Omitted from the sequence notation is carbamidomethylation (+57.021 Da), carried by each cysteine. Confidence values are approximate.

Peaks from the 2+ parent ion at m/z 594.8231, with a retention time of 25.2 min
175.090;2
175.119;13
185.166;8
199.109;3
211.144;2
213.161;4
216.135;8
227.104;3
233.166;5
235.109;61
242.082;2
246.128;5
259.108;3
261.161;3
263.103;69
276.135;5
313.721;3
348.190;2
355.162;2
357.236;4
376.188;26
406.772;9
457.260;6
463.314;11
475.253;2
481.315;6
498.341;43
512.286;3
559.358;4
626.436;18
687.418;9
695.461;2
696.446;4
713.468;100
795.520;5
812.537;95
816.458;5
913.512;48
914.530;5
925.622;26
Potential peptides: {"FQPEQTILGR": "99%"}
Elemental formula: C53H85N15O16
Intensity explained: 15%
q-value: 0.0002
Residues the ladder does not order: F1-Q2, T6-G9
Fragment assignments: {"175.12": "y1", "259.11": "b2-NH3", "276.14": "b2", "457.26": "y8²⁺", "512.29": "y9-H2O²⁺", "559.36": "y5", "687.42": "y6", "816.46": "y7", "913.51": "y8"}
Likely interfering peptide: DFIVSKPILR/2 at m/z 594.36, with b2 263.10, b3 376.19, b4 475.25, y4 498.34, y5 626.44, y6 713.47, y7 812.54, y8 925.62

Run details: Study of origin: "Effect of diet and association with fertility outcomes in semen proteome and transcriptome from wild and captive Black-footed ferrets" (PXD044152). The sample comes from Mustela nigripes. Sample details: material: semen (pooled by diet group); method: C18 nanoLC 60 min, Orbitrap Exploris 480, data-dependent acquisition. Cleaved with trypsin.